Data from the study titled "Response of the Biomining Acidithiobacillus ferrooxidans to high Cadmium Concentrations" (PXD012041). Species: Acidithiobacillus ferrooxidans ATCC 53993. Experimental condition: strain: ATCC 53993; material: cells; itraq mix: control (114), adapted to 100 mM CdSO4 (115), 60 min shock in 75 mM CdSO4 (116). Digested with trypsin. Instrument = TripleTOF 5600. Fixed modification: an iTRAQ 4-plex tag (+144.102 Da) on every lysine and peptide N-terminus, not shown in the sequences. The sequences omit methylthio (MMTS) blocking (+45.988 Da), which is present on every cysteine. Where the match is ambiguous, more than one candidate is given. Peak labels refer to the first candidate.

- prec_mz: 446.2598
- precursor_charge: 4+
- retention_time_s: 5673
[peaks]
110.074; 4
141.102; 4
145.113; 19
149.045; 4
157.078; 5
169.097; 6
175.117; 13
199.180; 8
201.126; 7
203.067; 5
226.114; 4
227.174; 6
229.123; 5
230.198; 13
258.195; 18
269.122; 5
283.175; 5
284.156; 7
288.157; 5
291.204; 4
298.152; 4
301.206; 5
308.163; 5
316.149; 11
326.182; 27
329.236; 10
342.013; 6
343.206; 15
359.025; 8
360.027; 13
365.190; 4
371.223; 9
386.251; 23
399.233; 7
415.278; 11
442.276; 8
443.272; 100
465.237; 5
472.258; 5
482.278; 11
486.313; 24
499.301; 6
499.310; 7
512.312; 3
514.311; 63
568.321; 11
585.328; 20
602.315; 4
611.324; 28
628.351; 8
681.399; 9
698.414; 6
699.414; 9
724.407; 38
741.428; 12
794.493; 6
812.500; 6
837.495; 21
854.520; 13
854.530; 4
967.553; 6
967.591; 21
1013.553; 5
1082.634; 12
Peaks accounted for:
175.117  y1
343.206  y3
499.310  y4
628.351  y5
741.428  y6
371.223  y6^2
854.520  y7
967.591  y8
1082.634  y9
585.328  y10^2
258.195  b1
329.236  b2
386.251  b3
443.272  b4
514.311  b5
326.182  y3-NH3
482.278  y4-NH3
611.324  y5-NH3
724.407  y6-NH3
837.495  y7-NH3
230.198  a1
415.278  a4
486.313  a5
141.102  internal PA-CO
169.097  internal PA
199.180  internal II-CO
203.067  internal SD
227.174  internal II
316.149  internal SDI
399.233  internal IER
Best hit: LAGGAVSDIIIERPAR
P(correct): 0.99
Other contenders: -
Molecular formula: C75[13C]3H136N23[15N]O23
Calculated monoisotopic mass: 1781.0281 Da
Precursor mass error: -10.1 ppm
Share of listed intensity explained: 73%
Backbone bonds with an ion: 14 of 15
Measured neutral mass: 1781.010 Da
Residues whose order the peaks leave open: P14-A15